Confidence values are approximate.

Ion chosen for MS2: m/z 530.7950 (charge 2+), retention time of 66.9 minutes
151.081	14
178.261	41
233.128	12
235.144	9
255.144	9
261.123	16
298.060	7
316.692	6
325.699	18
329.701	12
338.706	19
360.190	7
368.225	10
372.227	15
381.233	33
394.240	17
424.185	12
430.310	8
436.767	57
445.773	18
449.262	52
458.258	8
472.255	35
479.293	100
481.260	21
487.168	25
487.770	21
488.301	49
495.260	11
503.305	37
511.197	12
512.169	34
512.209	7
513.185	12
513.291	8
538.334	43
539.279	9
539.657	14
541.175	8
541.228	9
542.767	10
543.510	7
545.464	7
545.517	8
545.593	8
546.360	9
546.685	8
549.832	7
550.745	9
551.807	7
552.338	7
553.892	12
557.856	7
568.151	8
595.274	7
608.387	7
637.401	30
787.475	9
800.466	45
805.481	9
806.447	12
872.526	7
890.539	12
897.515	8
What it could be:
* YPYVGILHV (near certain, 99%)
Formula: C53H77N11O12 | Protein match: LEM domain-containing protein 2 (LEMD2, Q8NC56) | Location: 436-444 | Taxon: Homo sapiens | Order taken from the database: G5-I6
Explained peaks: 255.144: y2, 368.225: y3, 538.334: y5, 637.401: y6, 800.466: y7, 897.515: y8, 449.262: y8++, 261.123: b2, 424.185: b3, 806.447: b7, 472.255: b8++, 233.128: a2, 360.190: int PYV

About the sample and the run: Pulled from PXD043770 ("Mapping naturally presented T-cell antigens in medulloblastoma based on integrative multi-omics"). The specimen is from Homo sapiens. Recorded for this sample: material: brain tumor tissue; clinical group: medulloblastoma; extract: HLA class I immunoprecipitation (W6/32). The workflow contained no protease digestion step. Run on Orbitrap Fusion Lumos, fragmented with CID.